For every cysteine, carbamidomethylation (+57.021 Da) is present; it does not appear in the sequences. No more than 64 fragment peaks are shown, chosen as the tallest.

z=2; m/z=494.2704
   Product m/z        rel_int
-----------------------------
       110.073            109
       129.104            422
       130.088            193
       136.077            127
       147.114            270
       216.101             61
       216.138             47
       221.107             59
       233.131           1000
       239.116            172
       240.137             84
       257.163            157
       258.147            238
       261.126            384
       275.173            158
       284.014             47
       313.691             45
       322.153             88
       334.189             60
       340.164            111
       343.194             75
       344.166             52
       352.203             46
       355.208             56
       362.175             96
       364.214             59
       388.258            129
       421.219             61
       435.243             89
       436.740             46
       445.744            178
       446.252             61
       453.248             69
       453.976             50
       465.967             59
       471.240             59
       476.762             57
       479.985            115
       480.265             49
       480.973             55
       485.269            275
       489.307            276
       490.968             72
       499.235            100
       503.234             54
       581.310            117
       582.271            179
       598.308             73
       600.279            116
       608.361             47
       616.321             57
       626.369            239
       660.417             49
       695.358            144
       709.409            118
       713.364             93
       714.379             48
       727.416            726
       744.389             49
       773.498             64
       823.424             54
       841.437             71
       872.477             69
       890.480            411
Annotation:
  110.073 Imm-H
  129.104 y1-H2O
  130.088 y1-NH3
  136.077 Imm-Y
  147.114 y1
  221.107 int. TH-H2O
  233.131 a2
  239.116 int. TH
  257.163 y2-H2O
  258.147 y2-NH3
  261.126 b2
  275.173 y2
  313.691 y5^2
  322.153 int. THT-H2O
  334.189 int. HTI-H2O
  340.164 int. THT
  344.166 b3-H2O
  352.203 int. HTI
  355.208 y6-H2O^2
  362.175 b3
  364.214 y6^2
  388.258 y3
  421.219 b7^2
  436.740 y7-H2O^2
  445.744 y7^2
  453.248 int. THTI
  471.240 a4
  485.269 precursor-H2O^2
  489.307 y4
  499.235 b4
  582.271 b5-H2O
  600.279 b5
  608.361 y5-H2O
  626.369 y5
  695.358 b6-H2O
  709.409 y6-H2O
  713.364 b6
  727.416 y6
  823.424 b7-H2O
  841.437 b7
  872.477 y7-H2O
  890.480 y7
Candidate sequences:
1. PYTHTIQK, probability 0.99
PTMs: none; Theoretical neutral mass: 986.5185 Da; Explained intensity: 84%; Organism: Homo sapiens; Order not shown by the fragments: none

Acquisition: The sample material stems from Homo sapiens. For these spectra the fragmentation method was HCD.